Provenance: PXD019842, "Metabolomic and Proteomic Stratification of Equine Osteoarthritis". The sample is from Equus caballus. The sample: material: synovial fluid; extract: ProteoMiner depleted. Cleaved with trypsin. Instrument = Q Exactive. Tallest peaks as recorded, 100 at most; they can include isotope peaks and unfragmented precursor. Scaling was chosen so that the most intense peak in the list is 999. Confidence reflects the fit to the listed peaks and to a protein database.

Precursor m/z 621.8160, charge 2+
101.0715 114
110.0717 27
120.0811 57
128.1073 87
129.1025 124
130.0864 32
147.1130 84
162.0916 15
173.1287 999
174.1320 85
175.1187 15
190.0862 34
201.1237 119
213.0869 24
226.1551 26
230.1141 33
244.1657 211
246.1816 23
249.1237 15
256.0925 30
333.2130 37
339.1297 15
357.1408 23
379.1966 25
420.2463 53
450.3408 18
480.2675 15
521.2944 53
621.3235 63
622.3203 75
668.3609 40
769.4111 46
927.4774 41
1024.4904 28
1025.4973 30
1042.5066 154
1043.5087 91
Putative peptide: TVDGTTFTSSVK
ID confidence: very strong, 99%
Formula: C53H87N13O21; Precursor mass error: +2.8 ppm; Bond coverage: 9 of 11; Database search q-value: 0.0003; From protein: Inter-alpha-trypsin inhibitor heavy chain 2 (ITIH2, F7DAF6); Organism: Equus caballus; Specificity: one end was not made by the enzyme
Identified fragments:
| m/z | ion |
|---|---|
| 120.0811 | imm. F |
| 129.1025 | y1-H2O |
| 130.0864 | y1-NH3 |
| 147.1130 | y1 |
| 173.1287 | a2 |
| 174.1320 | a2 isotope |
| 201.1237 | b2 |
| 246.1816 | y2 |
| 249.1237 | internal TF |
| 333.2130 | y3 |
| 420.2463 | y4 |
| 521.2944 | y5 |
| 668.3609 | y6 |
| 769.4111 | y7 |
| 927.4774 | y9 |
| 1024.4904 | y10-H2O |
| 1025.4973 | y10-H2O isotope |
| 1042.5066 | y10 |
| 1043.5087 | y10 isotope |